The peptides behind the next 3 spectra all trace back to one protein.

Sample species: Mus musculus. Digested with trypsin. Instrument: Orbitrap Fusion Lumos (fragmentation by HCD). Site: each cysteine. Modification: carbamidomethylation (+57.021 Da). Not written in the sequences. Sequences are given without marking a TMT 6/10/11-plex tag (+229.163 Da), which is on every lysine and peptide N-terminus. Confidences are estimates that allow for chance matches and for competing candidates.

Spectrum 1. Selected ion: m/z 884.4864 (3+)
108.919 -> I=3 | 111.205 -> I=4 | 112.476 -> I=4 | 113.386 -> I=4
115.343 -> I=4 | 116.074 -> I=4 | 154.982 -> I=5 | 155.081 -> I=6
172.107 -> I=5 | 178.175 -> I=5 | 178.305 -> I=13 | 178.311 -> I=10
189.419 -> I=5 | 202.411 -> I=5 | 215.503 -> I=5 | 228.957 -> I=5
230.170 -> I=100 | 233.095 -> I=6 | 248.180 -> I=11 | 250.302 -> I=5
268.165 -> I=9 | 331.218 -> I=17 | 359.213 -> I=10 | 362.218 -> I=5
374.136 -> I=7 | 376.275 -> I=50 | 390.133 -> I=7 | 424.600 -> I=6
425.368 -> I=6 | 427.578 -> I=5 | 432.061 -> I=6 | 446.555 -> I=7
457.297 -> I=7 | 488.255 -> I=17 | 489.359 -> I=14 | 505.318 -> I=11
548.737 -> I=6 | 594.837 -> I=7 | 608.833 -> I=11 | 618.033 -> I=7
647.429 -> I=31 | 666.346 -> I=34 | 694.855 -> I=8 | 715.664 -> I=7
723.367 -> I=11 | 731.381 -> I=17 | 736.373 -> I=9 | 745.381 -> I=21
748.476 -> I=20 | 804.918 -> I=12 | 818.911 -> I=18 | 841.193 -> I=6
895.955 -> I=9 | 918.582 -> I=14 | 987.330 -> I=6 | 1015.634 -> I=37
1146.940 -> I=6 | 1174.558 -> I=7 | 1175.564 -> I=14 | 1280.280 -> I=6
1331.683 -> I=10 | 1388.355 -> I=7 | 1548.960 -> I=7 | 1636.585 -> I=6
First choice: EEQNKEDGTFPGLTGTLK
Confidence in the match: 99%
Peak identities: 376.275 (y1), 489.359 (y2), 647.429 (y4), 748.476 (y5), 918.582 (y7), 1015.634 (y8), 359.213 (b1), 488.255 (b2), 608.833 (b6++), 1331.683 (b7), 666.346 (b7++), 694.855 (b8++), 745.381 (b9++), 818.911 (b10++), 895.955 (b12++), 736.373 (b9-H2O++), 331.218 (a1), 155.081 (int(PG)), 268.165 (int(PGL)), 230.170 (whole tag)

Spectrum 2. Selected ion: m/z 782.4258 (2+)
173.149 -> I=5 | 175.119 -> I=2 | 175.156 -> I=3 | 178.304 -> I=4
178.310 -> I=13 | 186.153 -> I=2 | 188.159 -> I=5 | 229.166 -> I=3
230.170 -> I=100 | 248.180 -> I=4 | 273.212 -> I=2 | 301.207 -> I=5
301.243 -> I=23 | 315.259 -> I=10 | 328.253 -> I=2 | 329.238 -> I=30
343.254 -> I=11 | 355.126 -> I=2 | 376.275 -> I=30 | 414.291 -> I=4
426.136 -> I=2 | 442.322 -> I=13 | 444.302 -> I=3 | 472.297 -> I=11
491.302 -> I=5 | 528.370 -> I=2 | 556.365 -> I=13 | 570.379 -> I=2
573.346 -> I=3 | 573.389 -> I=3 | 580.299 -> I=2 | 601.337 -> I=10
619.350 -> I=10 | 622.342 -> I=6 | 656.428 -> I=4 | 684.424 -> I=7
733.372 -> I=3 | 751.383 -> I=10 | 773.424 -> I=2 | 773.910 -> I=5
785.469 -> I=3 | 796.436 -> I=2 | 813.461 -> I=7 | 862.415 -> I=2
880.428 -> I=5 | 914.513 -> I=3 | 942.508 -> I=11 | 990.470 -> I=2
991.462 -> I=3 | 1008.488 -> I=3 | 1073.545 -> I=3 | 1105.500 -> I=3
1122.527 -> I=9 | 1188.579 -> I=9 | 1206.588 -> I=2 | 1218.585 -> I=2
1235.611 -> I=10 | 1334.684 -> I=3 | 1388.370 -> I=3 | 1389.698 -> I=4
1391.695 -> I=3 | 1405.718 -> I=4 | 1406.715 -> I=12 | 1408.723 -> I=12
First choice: VLNQEEMDK
Confidence in the match: 99%
Peak identities: 376.275 (y1), 491.302 (y2), 622.342 (y3), 751.383 (y4), 880.428 (y5), 1008.488 (y6), 1122.527 (y7), 1235.611 (y8), 329.238 (b1), 442.322 (b2), 556.365 (b3), 684.424 (b4), 813.461 (b5), 942.508 (b6), 1073.545 (b7), 1188.579 (b8), 733.372 (y4-H2O), 862.415 (y5-H2O), 990.470 (y6-H2O), 991.462 (y6-NH3), 1105.500 (y7-NH3), 1218.585 (y8-NH3), 796.436 (b5-NH3), 301.243 (a1), 528.370 (a3), 656.428 (a4), 785.469 (a5), 914.513 (a6), 773.424 (prec-H2O++), 773.910 (prec-NH3++), 230.170 (whole tag)

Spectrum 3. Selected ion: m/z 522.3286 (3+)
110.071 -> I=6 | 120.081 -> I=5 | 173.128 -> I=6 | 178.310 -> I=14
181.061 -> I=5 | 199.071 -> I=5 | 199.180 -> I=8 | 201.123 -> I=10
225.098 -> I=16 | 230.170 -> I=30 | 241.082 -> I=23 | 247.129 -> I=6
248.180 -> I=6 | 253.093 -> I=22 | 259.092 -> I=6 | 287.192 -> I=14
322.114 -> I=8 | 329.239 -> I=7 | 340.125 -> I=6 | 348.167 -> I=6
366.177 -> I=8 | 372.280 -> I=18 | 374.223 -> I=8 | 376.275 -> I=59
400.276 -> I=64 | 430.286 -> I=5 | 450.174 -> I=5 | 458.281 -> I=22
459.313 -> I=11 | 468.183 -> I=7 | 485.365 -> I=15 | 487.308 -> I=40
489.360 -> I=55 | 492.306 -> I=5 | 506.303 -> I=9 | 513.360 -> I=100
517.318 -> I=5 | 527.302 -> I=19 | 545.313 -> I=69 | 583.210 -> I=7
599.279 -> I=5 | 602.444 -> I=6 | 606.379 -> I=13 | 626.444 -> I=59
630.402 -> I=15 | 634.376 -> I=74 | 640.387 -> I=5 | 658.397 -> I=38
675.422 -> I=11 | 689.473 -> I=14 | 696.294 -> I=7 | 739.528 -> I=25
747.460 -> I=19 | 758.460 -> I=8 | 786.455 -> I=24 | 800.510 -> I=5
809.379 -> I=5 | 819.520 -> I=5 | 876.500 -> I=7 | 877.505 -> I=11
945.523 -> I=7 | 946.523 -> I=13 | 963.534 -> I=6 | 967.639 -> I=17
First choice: GSLFIESLIK
Confidence in the match: 99%
Peak identities: 376.275 (y1), 489.360 (y2), 602.444 (y3), 689.473 (y4), 287.192 (b1), 374.223 (b2), 487.308 (b3), 634.376 (b4), 747.460 (b5), 876.500 (b6), 963.534 (b7), 800.510 (y5-H2O), 945.523 (b7-H2O), 459.313 (a3), 606.379 (a4), 120.081 (imm(F)), 230.170 (whole tag)

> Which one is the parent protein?
Caspase-1 (Casp1, P29452).

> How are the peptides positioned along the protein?
VLNQEEMDK (34-42), EEQNKEDGTFPGLTGTLK (116-133), GSLFIESLIK (344-353).

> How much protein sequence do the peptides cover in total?
Coverage: 37 of 402 residues, 9%.